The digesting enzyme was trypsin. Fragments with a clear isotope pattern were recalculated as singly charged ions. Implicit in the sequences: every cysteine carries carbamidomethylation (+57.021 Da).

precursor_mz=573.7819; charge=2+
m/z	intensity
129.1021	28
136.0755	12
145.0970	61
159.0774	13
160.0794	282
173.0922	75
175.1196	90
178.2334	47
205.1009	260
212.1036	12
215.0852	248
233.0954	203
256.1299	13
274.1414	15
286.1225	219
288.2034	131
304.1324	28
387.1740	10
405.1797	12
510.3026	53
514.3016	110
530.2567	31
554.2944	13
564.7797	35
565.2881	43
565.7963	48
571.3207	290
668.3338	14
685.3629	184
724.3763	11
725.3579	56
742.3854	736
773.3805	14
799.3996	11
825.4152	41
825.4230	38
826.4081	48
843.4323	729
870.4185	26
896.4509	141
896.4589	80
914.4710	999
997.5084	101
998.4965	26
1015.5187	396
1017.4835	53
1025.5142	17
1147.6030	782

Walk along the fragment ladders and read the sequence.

Precursor at m/z 573.7819 and 2+, hence neutral mass 1145.549 Da.

y-ion ladder, read starting at the C-terminus, from H2O plus a proton (19.018):
y1 175.1196: +156.1018 = R
y2 288.2034: +113.0838 = L/I
y4 514.3016: +226.0982 = maybe E + P; order not shown
y5 571.3207: +57.0191 = G
y6 685.3629: +114.0422 = N
y7 742.3854: +57.0225 = G
y8 843.4323: +101.0469 = T
y9 914.4710: +71.0387 = A
y10 1015.5187: +101.0477 = T
Last y ion to whole peptide (MH+): 131.04 = M

Beginning at a proton (1.007), read the b ions from the N-terminus:
b2 233.0954: +232.0881 = maybe M + T; order not shown
b3 304.1324: +71.0370 = A
b4 405.1797: +101.0473 = T

Partial sequence: MTATGNG[gap 226.0982]LR. L = Leu or Ile.

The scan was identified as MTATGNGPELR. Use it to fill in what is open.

PE weighs 226.095, for the gap of 226.0982.
Whole peptide: calculated 1145.550 Da, measured 1145.549.

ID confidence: 0.99
Fragment matches: 914.4710 = y9, 742.3854 = y7, 843.4323 = y8, 1015.5187 = y10, 571.3207 = y5, 205.1009 = a2, 215.0852 = b2-H2O, 286.1225 = b3-H2O, 233.0954 = b2, 685.3629 = y6, 288.2034 = y2, 514.3016 = y4, 997.5084 = y10-H2O, 175.1196 = y1, 896.4589 = y9-H2O, 173.0922 = int TA, 145.0970 = int TA-CO, 725.3579 = y7-NH3, 826.4081 = y8-NH3, 825.4230 = y8-H2O, 564.7797 = p-H2O++, 304.1324 = b3, 998.4965 = y10-NH3, 274.1414 = int TAT, 668.3338 = y6-NH3, 256.1299 = int TAT-H2O, 554.2944 = y5-NH3, 159.0774 = int TG, 405.1797 = b4, 724.3763 = y7-H2O, 387.1740 = b4-H2O